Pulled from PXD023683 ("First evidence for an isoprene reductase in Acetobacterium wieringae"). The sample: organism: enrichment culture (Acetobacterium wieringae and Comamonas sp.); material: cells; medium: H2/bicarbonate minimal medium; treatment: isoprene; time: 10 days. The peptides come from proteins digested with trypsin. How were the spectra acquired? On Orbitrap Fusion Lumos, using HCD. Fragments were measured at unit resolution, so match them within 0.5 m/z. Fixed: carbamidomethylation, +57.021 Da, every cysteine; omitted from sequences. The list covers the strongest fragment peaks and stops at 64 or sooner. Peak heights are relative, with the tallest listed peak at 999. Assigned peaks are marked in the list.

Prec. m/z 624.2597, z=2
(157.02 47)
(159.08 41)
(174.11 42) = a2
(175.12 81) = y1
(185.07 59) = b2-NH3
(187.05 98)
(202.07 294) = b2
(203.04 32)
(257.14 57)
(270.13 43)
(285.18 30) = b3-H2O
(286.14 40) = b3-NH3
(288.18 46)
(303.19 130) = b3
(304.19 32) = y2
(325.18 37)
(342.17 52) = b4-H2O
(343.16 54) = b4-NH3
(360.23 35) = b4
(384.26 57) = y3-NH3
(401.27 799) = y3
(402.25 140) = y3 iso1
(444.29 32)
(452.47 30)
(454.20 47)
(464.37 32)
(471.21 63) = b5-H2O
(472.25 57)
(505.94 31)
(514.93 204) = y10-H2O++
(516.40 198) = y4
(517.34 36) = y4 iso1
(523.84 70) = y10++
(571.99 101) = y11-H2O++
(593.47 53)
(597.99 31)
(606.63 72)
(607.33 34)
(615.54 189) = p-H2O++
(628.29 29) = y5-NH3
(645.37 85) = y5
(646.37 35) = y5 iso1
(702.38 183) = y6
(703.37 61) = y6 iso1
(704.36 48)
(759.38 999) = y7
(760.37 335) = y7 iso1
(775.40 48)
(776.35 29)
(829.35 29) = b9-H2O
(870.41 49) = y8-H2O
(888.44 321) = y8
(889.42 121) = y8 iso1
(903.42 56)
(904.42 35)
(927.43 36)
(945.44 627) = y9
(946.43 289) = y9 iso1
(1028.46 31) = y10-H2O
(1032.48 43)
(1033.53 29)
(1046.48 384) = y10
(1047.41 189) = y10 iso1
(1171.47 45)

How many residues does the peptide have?
Number of residues: 12.

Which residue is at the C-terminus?
Arginine [R].

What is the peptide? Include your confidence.
  SNTGEGGEDPER	very strong

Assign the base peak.
The annotation at m/z 759.38 is y7, which stands for the last 7 residues (GGEDPER), charge 1+.

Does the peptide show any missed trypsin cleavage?
None present.

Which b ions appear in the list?
b2, b3 and b4.